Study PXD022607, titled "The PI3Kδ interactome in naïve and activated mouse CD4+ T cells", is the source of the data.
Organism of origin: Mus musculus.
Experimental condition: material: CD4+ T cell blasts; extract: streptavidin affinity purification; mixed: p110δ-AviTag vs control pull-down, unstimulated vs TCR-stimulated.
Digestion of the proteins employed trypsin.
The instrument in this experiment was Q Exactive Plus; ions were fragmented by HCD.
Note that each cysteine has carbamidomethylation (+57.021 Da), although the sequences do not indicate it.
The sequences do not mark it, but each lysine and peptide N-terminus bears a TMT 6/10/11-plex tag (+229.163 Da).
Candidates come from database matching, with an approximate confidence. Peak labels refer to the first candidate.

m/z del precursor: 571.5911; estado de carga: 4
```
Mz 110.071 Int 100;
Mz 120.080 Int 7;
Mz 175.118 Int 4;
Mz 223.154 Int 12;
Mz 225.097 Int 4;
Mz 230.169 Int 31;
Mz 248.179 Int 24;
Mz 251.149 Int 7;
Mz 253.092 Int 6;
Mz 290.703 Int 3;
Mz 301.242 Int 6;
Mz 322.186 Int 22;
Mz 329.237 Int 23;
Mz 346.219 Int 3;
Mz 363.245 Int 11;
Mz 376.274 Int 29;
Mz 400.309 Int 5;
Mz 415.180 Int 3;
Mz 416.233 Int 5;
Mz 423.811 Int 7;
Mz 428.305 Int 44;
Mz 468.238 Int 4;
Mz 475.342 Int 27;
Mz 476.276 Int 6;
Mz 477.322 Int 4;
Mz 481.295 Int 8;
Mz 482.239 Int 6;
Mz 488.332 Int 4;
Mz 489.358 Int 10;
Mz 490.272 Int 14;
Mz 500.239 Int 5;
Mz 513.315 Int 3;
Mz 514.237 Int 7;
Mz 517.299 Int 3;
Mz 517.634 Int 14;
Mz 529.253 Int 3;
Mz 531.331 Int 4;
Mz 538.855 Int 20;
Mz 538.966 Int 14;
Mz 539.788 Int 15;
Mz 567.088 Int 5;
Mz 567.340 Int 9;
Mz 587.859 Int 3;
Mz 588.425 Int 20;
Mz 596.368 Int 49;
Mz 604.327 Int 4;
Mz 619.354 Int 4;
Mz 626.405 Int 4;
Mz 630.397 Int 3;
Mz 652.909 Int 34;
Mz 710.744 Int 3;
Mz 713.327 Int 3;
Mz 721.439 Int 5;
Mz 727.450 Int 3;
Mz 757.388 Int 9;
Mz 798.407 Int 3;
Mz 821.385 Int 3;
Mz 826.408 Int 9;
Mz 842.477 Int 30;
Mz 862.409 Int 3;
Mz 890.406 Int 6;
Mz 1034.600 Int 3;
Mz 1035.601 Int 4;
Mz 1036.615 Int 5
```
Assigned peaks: 376.274: y1 +K, 489.358: y2 +L, 423.811: y3(2+) +K, 488.332: y4(2+) +E, 538.855: y5(2+) +T, 596.368: y6(2+) +D, 652.909: y7(2+) +I, 721.439: y8(2+) +H, 481.295: y8(3+), 619.354: y12(3+), 329.237: b1 +V, 428.305: b2 +V, 626.405: b4 +PT, 727.450: b5 +T, 842.477: b6 +D, 490.272: b7(2+) +H, 604.327: b9(2+) +ID, 587.859: y6-NH3(2+), 301.242: a1, 400.309: a2, 567.088: precursor-H2O(4+), 567.340: precursor-NH3(4+), 223.154: internal HI-CO, 225.097: internal DH-CO, 251.149: internal HI, 253.092: internal DH, 415.180: internal PTTD, 110.071: imm H, 230.169: tag ion
Putative peptide: VVPTTDHIDTEKLK
Match confidence: confident, 99%
Formula: C94[13C]12H178N21[15N]3O30; Monoisotopic mass: 2282.3454 Da; Precursor mass error: -4.4 ppm; Share of listed intensity explained: 65%; Backbone bonds with an ion: 12 of 13; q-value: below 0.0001; From protein: TIP41-like protein (Tiprl, Q8BH58); Residues: 129-142; Taxon: Mus musculus; Observed mass: 2282.335 Da